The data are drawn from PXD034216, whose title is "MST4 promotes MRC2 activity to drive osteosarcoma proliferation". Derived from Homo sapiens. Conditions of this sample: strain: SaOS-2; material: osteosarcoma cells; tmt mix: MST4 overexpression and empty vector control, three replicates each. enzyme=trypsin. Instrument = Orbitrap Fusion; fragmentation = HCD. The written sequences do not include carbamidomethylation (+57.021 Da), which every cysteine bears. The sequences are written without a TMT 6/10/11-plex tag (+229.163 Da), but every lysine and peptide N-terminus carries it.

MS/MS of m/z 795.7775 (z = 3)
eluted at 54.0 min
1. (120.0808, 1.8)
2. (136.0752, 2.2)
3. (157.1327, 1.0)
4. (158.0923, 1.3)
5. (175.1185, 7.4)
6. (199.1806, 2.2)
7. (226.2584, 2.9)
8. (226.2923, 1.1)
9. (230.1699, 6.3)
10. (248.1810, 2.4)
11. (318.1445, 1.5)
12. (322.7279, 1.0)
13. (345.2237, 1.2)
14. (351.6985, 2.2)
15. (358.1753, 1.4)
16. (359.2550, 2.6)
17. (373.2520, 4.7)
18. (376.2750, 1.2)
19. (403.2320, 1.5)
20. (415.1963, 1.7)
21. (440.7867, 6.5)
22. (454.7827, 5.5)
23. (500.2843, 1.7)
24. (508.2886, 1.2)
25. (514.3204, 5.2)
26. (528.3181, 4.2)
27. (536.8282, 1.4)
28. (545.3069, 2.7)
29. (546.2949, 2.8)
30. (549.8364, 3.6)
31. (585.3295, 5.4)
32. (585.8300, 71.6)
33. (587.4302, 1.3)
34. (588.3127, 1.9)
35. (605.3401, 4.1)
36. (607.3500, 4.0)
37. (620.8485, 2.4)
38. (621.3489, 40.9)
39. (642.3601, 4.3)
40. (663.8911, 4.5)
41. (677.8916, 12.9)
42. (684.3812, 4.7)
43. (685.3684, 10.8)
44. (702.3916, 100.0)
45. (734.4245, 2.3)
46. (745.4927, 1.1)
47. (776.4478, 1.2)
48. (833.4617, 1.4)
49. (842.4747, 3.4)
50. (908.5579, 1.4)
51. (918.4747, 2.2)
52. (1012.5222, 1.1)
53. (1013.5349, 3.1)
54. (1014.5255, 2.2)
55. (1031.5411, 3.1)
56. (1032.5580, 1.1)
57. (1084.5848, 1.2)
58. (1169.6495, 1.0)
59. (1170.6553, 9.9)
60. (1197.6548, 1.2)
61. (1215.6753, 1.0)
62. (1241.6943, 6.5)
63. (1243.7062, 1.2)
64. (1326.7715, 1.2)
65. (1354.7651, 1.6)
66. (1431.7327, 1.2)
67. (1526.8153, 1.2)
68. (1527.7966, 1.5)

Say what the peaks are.
| m/z | ion |
|---|---|
| 120.08 | imm F |
| 136.08 | imm Y |
| 158.09 | y1-NH3 |
| 175.12 | y1 |
| 230.17 | tag ion |
| 318.14 | internal PYG |
| 322.73 | b2++ |
| 345.22 | y3 |
| 351.70 | y6++ |
| 358.18 | internal PPY |
| 373.25 | b3++ |
| 415.20 | internal PPYG |
| 454.78 | b4++ |
| 508.29 | y4 |
| 528.32 | b5++ |
| 585.83 | b6++ |
| 587.43 | b1 |
| 588.31 | y5-NH3 |
| 605.34 | y5 |
| 621.35 | b7++ |
| 677.89 | b8++ |
| 685.37 | y6-NH3 |
| 702.39 | y6 |
| 745.49 | b3 |
| 776.45 | b10-NH3++ |
| 833.46 | b11-H2O++ |
| 842.47 | b11++ |
| 908.56 | b4 |
| 918.47 | y8 |
| 1013.53 | y9-H2O |
| 1014.53 | y9-NH3 |
| 1031.54 | y9 |
| 1170.66 | b6 |
| 1197.65 | y11-H2O |
| 1215.68 | y11 |
| 1241.69 | b7 |
| 1326.77 | a8 |
| 1354.77 | b8 |

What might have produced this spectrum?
{"KGTYFDAIITDPPYGIR": 0.99}

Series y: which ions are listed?
y1, y3, y4, y5, y6, y8, y9 and y11.

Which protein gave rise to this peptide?
tRNA (guanine(10)-N(2))-methyltransferase TRMT11 (TRMT11, Q7Z4G4), residues 298 to 314.

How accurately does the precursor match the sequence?
Computed m/z 795.7788, giving -1.6 ppm error.